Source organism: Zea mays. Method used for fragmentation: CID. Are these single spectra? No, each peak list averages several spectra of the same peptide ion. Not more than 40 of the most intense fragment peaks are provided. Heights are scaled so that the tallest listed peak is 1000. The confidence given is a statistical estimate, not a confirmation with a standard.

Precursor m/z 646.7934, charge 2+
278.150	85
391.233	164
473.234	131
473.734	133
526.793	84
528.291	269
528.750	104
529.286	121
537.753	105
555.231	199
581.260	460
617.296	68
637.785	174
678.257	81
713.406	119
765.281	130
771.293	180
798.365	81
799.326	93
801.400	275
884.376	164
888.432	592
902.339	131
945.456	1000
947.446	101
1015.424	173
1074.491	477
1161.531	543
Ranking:
1) MSEGSC(cam)LHLMK | almost certain
Matched intensity: 81%
Peak identities: 278.150: y2; 391.233: y3; 473.234: y8(2+); 473.734: y8(2+) M+1; 528.291: y4; 528.750: y9-18(2+); 529.286: y4 M+1; 537.753: y9(2+); 581.260: y10(2+); 637.785: precursor-18(2+); 765.281: b7; 801.400: y6; 888.432: y7; 902.339: b8; 945.456: y8; 1015.424: b9; 1074.491: y9; 1161.531: y10